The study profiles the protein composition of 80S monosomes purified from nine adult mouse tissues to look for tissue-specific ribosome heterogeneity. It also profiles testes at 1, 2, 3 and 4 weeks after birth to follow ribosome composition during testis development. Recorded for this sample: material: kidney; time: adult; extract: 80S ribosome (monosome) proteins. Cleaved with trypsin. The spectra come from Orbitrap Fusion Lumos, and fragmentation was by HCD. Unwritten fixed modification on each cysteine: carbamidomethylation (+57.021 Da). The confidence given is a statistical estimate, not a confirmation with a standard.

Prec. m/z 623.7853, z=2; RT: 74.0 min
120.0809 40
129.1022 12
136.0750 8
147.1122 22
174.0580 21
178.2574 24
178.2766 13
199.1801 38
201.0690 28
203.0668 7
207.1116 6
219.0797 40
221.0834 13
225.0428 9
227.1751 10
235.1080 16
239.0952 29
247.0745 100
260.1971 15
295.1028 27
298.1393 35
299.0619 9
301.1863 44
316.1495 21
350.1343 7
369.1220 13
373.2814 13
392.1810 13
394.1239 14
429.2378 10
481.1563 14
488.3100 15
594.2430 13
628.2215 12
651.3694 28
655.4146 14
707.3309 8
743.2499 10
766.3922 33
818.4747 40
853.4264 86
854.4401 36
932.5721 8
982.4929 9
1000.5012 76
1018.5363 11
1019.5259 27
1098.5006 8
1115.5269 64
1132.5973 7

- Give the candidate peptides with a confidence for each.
  MDFSDYDLLK
Confidence in the match: 99%

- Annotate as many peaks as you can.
  * 247.0745 = b2
* 853.4264 = y7
* 1000.5012 = y8
* 1115.5269 = y9
* 120.0809 = immonium F
* 219.0797 = a2
* 199.1801 = internal LL-CO
* 766.3922 = y6
* 651.3694 = y5
* 147.1122 = y1
* 235.1080 = internal FS
* 488.3100 = y4
* 260.1971 = y2
* 481.1563 = internal SDYD
* 394.1239 = internal DYD
* 373.2814 = y3
* 392.1810 = internal YDL
* 129.1022 = y1-H2O
* 227.1751 = internal LL
* 982.4929 = y8-H2O
* 136.0750 = immonium Y
* 1098.5006 = y9-NH3
* 350.1343 = internal DFS
* 203.0668 = internal SD
* 207.1116 = internal FS-CO